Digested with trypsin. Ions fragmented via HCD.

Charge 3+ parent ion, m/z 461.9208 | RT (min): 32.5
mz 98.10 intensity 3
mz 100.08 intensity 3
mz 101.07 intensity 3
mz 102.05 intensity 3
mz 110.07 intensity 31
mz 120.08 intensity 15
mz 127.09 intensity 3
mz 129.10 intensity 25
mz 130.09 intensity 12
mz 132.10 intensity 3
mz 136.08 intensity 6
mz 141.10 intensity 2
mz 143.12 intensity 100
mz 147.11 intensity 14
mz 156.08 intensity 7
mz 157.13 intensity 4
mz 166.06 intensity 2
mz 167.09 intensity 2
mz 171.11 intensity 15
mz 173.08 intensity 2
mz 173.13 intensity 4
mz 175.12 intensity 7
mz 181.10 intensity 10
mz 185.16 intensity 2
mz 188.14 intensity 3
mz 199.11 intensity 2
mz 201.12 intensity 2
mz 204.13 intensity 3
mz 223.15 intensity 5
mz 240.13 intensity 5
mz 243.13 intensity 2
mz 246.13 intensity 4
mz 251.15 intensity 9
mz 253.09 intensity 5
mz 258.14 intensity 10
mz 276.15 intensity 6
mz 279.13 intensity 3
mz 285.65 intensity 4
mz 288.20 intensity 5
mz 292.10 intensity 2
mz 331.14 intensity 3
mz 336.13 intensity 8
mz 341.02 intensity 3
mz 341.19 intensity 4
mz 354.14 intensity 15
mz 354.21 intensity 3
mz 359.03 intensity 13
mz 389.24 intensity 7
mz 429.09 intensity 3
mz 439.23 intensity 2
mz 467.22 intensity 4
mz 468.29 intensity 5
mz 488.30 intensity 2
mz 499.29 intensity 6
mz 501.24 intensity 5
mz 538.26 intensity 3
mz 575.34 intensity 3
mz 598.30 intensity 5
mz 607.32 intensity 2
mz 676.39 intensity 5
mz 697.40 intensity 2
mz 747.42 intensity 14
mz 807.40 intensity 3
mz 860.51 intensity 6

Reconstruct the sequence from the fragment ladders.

Precursor record: m/z 461.9208 | charge 3+ | neutral mass 1382.741 Da.

y series, read from the C-terminus, starting from water plus a proton (19.018):
y1 147.11: +128.09 = K
y2 276.15: +129.04 = E
y3 389.24: +113.09 = L/I
y4 488.30: +99.06 = V
y5 575.34: +87.04 = S
y6 676.39: +101.05 = T
y7 747.42: +71.03 = A
y8 860.51: +113.09 = L/I
From the last y ion to the intact peptide (MH+): 523.24 = a gap, left open

Partial sequence: <gap 523.24>LATSVLEK. I and L are not distinguished.

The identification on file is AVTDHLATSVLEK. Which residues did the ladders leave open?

- AVTDH: calculated 523.239, observed 523.24
Whole peptide: calculated 1382.741 Da, measured 1382.741.

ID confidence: 0.99
Peaks accounted for: 147.11 is y1; 276.15 is y2; 389.24 is y3; 488.30 is y4; 575.34 is y5; 676.39 is y6; 747.42 is y7; 860.51 is y8; 499.29 is y9++; 607.32 is y11++; 171.11 is b2; 129.10 is y1-H2O; 130.09 is y1-NH3; 258.14 is y2-H2O; 143.12 is a2; 173.13 is int. VT-CO; 201.12 is int. VT; 223.15 is int. HL-CO; 243.13 is int. LE; 251.15 is int. HL; 253.09 is int. DH; 336.13 is int. TDH-H2O; 354.14 is int. TDH; 467.22 is int. TDHL; 102.05 is imm. E; 110.07 is imm. H